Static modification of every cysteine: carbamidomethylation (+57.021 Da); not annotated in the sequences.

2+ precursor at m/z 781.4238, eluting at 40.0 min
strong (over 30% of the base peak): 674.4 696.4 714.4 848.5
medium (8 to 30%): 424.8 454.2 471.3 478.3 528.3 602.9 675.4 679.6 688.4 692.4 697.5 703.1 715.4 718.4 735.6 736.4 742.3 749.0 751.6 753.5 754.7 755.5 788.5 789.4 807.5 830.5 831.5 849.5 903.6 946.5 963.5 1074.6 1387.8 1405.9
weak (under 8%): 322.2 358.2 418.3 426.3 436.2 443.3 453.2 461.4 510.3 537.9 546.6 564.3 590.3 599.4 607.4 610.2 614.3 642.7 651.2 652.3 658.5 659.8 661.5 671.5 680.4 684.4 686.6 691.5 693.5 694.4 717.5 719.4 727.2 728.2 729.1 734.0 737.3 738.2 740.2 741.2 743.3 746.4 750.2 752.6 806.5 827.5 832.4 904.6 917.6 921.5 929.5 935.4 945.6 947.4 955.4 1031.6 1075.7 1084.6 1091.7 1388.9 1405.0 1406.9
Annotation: 478.3 = y3; 607.4 = y4; 848.5 = y6; 424.8 = y6 2+; 963.5 = y7; 1091.7 = y8; 602.9 = y9 2+; 688.4 = y11 2+; 358.2 = b4; 471.3 = b5; 599.4 = b6; 714.4 = b7; 827.5 = b8; 1084.6 = b10; 1387.8 = b12; 461.4 = y3-NH3; 590.3 = y4-NH3; 717.5 = y5-H2O; 718.4 = y5-NH3; 830.5 = y6-H2O; 831.5 = y6-NH3; 945.6 = y7-H2O; 946.5 = y7-NH3; 1074.6 = y8-NH3; 453.2 = b5-H2O; 454.2 = b5-NH3; 696.4 = b7-H2O; 443.3 = a5; 697.5 = b7-H2O isotope; 715.4 = b7 isotope; 719.4 = y5-NH3 isotope; 832.4 = y6-NH3 isotope; 849.5 = y6 isotope; 947.4 = y7-NH3 isotope; 1075.7 = y8-NH3 isotope; 1388.9 = b12 isotope
Potential peptides: {"SVGNIKDIQEFRR": "99%"}
Mods: none; Chemical formula: C67H112N22O21; Precursor error: -2.7 ppm; Bond coverage: 9 of 12; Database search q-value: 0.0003; From protein: Glutamate receptor 3 (Gria3, Q9Z2W9); Residues: 186-198; Observed mass: 1560.833 Da; Residues whose order the peaks leave open: S1-V2, G3-N4, F11-R12

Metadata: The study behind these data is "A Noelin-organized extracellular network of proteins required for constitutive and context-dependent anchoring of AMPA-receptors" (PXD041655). Species in the dataset: Mus musculus and Rattus norvegicus. The sample: method: Orbitrap Elite, nanoLC-MS/MS, CID top-10, positive; genotype: Noelin-1/2/3 triple knockout; treatment: affinity purification with anti-GluA1-4 antibody mix. Digestion: trypsin. Ions fragmented via CID. Low-resolution MS/MS; allow 0.5 m/z on fragment masses.